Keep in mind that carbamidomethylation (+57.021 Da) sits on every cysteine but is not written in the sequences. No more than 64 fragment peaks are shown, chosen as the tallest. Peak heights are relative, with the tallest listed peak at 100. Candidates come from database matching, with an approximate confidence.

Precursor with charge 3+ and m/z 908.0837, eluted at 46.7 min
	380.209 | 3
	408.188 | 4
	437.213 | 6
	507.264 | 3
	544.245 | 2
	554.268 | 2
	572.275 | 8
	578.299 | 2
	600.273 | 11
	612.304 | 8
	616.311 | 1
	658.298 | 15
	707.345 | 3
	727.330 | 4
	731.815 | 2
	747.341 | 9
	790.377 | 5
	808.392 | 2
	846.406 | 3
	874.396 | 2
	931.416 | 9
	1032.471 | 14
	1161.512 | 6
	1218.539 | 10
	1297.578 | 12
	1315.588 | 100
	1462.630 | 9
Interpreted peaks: 612.30 is y6; 727.33 is y7; 874.40 is y8; 931.42 is y9; 1032.47 is y10; 1161.51 is y11; 1218.54 is y12; 1315.59 is y13; 658.30 is y13^2+; 1462.63 is y14; 731.82 is y14^2+; 600.27 is b5; 747.34 is b6; 846.41 is b7; 507.26 is y5-H2O; 1297.58 is y13-H2O; 572.28 is a5; 578.30 is int. PYFVA; 707.35 is int. PYFVAE
ID: [Gln->pyro-Glu]-QVEPYFVAETIM[Oxidation]PGETGFDSYGASK
Match confidence: 0.99
Modifications: cyclisation to pyroglutamate on the N-terminus and oxidation on M12 | Theoretical neutral mass: 2721.2156 Da | Mass error: +5.0 ppm | Intensity explained: 90% | Backbone bonds with an ion: 12 of 24 | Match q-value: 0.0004 | Residues whose order the peaks leave open: Q1-Y5, A8-I11, S20-K25

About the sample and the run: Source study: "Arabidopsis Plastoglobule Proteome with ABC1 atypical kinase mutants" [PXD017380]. Sampled organism(s): Arabidopsis thaliana. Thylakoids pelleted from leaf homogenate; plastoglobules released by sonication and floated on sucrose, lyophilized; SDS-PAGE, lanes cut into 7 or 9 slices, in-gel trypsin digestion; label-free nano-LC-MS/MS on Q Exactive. Experimental condition: strain: Col-0; time: 2.5 weeks growth; medium: soil, 16 hour photoperiod. The proteins had been digested by trypsin. Instrument | Q Exactive.